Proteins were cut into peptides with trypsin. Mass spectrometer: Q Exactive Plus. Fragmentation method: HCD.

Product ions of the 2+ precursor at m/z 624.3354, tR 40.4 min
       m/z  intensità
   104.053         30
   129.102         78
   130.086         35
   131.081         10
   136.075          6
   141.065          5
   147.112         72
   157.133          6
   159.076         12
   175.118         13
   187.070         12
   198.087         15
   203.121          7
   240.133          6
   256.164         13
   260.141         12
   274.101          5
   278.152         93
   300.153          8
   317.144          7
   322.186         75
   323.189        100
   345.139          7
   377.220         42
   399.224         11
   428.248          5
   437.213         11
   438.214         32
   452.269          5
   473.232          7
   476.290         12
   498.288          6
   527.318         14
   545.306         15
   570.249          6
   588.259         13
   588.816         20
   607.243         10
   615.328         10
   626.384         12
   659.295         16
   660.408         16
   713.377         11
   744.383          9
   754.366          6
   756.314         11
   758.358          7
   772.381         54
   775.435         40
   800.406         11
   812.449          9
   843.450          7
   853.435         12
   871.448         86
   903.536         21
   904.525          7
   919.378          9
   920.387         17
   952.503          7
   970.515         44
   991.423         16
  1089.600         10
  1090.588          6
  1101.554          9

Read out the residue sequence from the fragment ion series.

From precursor m/z 624.3354 and charge 2+, the neutral mass comes to 1246.656 Da.

y fragments, read from the C-terminus, starting with one water and one proton (19.018):
y1 147.112: +128.094 = K
y2 278.152: +131.040 = M
y3 377.220: +99.068 = V
y4 476.290: +99.070 = V
y6 660.408: +184.118 = maybe A + L/I; order not shown
y7 775.435: +115.027 = D
y8 903.536: +128.101 = K
y 1089.600: +186.064 = maybe W, or A + D, or E + G; order not shown
Between the last y ion and the whole peptide (MH+): 158.06 = maybe A + S, or G + T; order not shown

From the N-terminus, the b series, with one proton (1.007) as its origin:
b2 159.076: +158.069 = maybe A + S, or G + T; order not shown
b 345.139: +186.063 = maybe W, or A + D, or E + G; order not shown
b 473.232: +128.093 = K
b 588.259: +115.027 = D
b 659.295: +71.036 = A
b 772.381: +113.086 = L/I
b 871.448: +99.067 = V
b 970.515: +99.067 = V
b 1101.554: +131.039 = M
What remains between the final b ion and the whole peptide (MH+, less water)? 128.10 = K

Sequence with mass gaps: <158.069><186.063>KDALVVMK. I and L are not distinguished.

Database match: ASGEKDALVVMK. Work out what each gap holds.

Gap 158.069 -> AS (158.069)
Gap 186.063 -> GE (186.064)
Total: 1246.659 Da calculated, 1246.656 Da from the precursor.

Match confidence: 99%
Fragment assignments: {"104.053": "immonium M", "129.102": "y1-H2O", "130.086": "y1-NH3", "131.081": "a2", "141.065": "b2-H2O", "147.112": "y1", "159.076": "b2", "187.070": "int(GE)", "198.087": "b3-H2O", "260.141": "y2-H2O", "274.101": "int(SGE)", "278.152": "y2", "300.153": "int(DAL)", "317.144": "a4", "345.139": "b4", "377.220": "y3", "399.224": "int(DALV)", "428.248": "int(KDAL)", "452.269": "y8²⁺", "473.232": "b5", "476.290": "y4", "570.249": "b6-H2O", "588.259": "b6", "588.816": "y11²⁺", "615.328": "precursor-H2O²⁺", "659.295": "b7", "660.408": "y6", "744.383": "a8", "754.366": "b8-H2O", "772.381": "b8", "775.435": "y7", "843.450": "a9", "853.435": "b9-H2O", "871.448": "b9", "903.536": "y8", "952.503": "b10-H2O", "970.515": "b10", "1089.600": "y10", "1101.554": "b11"}